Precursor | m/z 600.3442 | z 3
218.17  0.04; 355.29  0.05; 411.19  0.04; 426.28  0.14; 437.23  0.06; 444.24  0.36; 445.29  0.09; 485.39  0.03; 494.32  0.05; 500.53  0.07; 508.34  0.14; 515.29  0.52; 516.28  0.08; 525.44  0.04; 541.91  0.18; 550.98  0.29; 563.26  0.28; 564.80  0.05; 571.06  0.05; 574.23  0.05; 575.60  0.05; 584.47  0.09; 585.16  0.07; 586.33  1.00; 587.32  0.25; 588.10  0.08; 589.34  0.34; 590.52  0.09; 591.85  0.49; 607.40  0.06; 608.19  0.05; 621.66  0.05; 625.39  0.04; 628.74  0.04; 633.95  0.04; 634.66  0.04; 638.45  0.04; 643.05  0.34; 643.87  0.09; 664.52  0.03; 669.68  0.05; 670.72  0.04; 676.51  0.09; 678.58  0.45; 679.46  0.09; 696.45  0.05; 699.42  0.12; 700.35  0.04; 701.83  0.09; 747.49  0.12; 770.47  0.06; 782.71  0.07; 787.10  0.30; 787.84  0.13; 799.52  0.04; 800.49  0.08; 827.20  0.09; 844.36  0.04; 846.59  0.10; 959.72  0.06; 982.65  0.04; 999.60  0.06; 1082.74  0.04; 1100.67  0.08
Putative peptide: KLLAYPLAETLAAPEAK
Probability: 0.99
PTMs: none | Formula: C84H139N19O24 | Precursor mass error: -7.4 ppm | Intensity explained: 58% | Bond coverage: 10 of 16 | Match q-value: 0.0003 | Protein match: glutamate--tRNA ligase (CHLRE_07g313700v5, A0A2K3DII9) | Residues: 434-450 | Residues the ladder does not order: K1-L3, P6-L7, A8-E9, P14-E15, A16-K17
Labelled peaks:
218.17 y2
355.29 b3
426.28 b4
444.24 y4
445.29 y4 isotope
515.29 y5
516.28 y5 isotope
541.91 b10-H2O++
550.98 b10++
586.33 y6
587.32 y6 isotope
589.34 b5
590.52 b5 isotope
607.40 b11++
643.05 b12++
678.58 b13++
699.42 y7
700.35 y7 isotope
799.52 b7
800.49 y8
827.20 b16++ or y16-H2O++
999.60 b9
1100.67 b10

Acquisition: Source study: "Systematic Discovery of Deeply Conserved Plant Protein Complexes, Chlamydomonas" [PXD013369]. The sample material stems from Chlamydomonas reinhardtii. The sample: run type: fraction series; strain: UTEX 2337 (cell wall-less); material: whole cells; extract: nuclear extract (CelLytic PN kit); method: size exclusion fractionation (BioSep-SEC-s4000), Orbitrap Fusion; fraction: 34. Peptides were generated by digestion with trypsin. Fragment m/z values are accurate only to about 0.5.